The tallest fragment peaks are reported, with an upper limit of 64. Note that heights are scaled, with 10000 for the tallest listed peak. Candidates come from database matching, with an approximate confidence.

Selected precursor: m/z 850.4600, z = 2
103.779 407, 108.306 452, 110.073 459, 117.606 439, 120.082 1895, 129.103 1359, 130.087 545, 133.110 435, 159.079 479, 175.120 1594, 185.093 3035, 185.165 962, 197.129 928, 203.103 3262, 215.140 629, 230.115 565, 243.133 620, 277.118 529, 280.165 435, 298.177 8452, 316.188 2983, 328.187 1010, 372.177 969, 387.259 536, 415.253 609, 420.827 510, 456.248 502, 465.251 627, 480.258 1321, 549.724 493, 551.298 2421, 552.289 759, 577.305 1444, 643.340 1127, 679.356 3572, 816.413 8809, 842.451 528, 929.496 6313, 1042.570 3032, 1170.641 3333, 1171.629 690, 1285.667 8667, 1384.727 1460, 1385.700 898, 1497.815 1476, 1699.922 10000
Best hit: TTLVDQLLHQAGTFR (99%)
PTMs: none
Molecular formula: C75H122N22O23
Theoretical neutral mass: 1698.9053 Da
Precursor error: +0.1 ppm
Matched intensity: 87%
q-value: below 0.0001
Protein: Large ribosomal subunit assembly factor BipA (bipA, O07631)
Position in protein: 21-35
Order taken from the database: G12-F14
Peak identities:
- 110.07: immonium H
- 120.08: immonium F
- 175.12: y1
- 185.09: b2-H2O
- 197.13: int(TL-H2O)
- 203.10: b2
- 215.14: int(TL)
- 230.12: int(AGT)
- 298.18: b3-H2O
- 316.19: b3
- 328.19: int(LVD)
- 387.26: a4
- 415.25: b4
- 456.25: y8-H2O++
- 465.25: y8++
- 480.26: y4
- 551.30: y5
- 577.31: y10-NH3++
- 643.34: y11++
- 679.36: y6
- 816.41: y7
- 929.50: y8
- 1042.57: y9
- 1170.64: y10
- 1285.67: y11
- 1384.73: y12
- 1497.82: y13
- 1699.92: prec

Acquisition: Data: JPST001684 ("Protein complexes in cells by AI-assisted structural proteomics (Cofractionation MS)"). The sample analysed here came from Bacillus subtilis subsp. subtilis str. 168. Peptides were generated by digestion with trypsin. Mass spectrometer used: Q Exactive.